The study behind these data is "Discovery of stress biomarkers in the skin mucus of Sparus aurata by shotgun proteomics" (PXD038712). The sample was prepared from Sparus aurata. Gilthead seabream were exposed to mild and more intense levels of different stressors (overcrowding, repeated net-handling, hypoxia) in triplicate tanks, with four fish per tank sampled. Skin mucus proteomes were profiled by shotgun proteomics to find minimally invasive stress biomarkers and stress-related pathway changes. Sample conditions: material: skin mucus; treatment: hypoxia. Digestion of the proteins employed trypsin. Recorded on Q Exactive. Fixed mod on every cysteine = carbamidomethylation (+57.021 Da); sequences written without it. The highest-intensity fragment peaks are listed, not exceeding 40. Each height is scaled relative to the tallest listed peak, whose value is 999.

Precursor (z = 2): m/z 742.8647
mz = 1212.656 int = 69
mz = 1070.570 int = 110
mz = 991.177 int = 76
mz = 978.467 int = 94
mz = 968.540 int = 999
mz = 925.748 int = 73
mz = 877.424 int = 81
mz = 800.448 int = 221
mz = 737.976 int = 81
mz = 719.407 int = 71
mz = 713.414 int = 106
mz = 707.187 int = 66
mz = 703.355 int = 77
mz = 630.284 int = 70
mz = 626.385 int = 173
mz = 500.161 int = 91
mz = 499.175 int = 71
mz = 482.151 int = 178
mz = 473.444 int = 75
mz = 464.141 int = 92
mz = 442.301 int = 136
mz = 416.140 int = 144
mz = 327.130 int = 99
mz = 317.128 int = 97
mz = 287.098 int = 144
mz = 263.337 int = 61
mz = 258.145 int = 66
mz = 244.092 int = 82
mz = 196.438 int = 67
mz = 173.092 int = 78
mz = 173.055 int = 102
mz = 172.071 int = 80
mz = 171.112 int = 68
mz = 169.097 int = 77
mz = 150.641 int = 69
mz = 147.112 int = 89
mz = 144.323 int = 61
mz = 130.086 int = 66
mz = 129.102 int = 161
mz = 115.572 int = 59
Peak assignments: y1-H2O 129.10, y1-NH3 130.09, y1 147.11, int(PA) 169.10, int(GN) 172.07, b2 173.06, int(NE) 244.09, b3 287.10, b4 416.14, y4 442.30, b5-H2O 499.18, b5-NH3 500.16, y6 626.39, y7 713.41, y8 800.45, y10 968.54
Shortlist:
- DGNETPASSPSPVVK [very high, 99%]
Modified residues: none | Calculated monoisotopic mass: 1483.7155 Da | Matched intensity: 59% | Bond coverage: 9 of 14 | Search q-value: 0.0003 | Protein match: Beta/gamma crystallin 'Greek key' domain-containing protein (A0A671WJC7) | Taxon: Sparus aurata | Measured neutral mass: 1483.715 Da | Order not fixed by the main ion series: D1-G2, P6-A7, P10-S11, P12-V14